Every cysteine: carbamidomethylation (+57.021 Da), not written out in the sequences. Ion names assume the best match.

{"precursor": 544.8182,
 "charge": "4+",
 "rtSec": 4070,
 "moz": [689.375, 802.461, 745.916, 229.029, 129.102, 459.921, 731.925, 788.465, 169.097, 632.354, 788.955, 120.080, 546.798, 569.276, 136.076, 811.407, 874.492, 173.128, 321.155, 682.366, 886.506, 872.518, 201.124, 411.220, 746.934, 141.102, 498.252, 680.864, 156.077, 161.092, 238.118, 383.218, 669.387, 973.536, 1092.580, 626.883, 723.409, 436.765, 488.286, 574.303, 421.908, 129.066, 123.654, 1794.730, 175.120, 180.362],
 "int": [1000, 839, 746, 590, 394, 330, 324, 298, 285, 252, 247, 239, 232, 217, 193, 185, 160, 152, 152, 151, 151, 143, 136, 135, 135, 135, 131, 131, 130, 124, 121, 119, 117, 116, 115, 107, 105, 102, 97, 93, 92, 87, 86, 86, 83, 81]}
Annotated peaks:
y1 175.12
y3 383.22
y5 569.28
y6 682.37
y7 811.41
y10 1092.58
y10²⁺ 546.80
b2²⁺ 129.10
b8 872.52
b8²⁺ 436.77
b12²⁺ 626.88
Match: KKISSIQSIVPALEIAN(deam)AHR, 90%
Modified residues: deamidation on N17
Molecular formula: C96H166N28O29
Theoretical neutral mass: 2175.2376 Da
Intensity explained: 19%
Bond coverage: 9 of 19
Protein: 60 kDa heat shock protein, mitochondrial (HSPD1, P10809)
Observed mass: 2175.244 Da
Order taken from the database: I3-S8, I9-V10, P11-A12, A16-N17, A18-H19

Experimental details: Taxonomy: Homo sapiens. Conditions of this sample: material: frontal cortex; clinical group: Alzheimer's disease. For digestion, Lys-N was used. Mass spectrometer Orbitrap Eclipse, fragmentation HCD.